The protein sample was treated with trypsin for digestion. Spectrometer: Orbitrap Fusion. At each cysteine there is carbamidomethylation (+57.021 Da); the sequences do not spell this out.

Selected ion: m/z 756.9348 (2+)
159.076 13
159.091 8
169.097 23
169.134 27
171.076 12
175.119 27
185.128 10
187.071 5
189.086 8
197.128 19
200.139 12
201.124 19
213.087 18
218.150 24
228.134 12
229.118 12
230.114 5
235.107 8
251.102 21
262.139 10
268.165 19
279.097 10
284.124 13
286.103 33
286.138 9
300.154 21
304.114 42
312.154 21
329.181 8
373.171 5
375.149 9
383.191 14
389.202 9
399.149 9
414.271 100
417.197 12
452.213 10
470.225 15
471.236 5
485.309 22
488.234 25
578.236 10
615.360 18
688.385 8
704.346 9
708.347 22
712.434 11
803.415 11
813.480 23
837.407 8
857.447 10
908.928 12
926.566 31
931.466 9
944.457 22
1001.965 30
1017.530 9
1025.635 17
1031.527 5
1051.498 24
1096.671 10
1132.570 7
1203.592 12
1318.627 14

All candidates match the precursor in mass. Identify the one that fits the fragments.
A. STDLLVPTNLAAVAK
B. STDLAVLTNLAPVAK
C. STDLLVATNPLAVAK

B; STDLAVLTNLAPVAK. Looking at matched b and y ions, we get 5 for A, 12 for B and 7 for C.

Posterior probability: 0.99
Annotated peaks:
* 171.076 = b2-H2O
* 189.086 = b2
* 200.139 = y2-H2O
* 201.124 = y2-NH3
* 218.150 = y2
* 268.165 = int. APV
* 286.103 = b3-H2O
* 300.154 = int. DLA
* 304.114 = b3
* 329.181 = int. LTN
* 389.202 = a4
* 414.271 = y4
* 417.197 = b4
* 470.225 = b5-H2O
* 485.309 = y5
* 488.234 = b5
* 712.434 = y7
* 813.480 = y8
* 926.566 = y9
* 1025.635 = y10
* 1096.671 = y11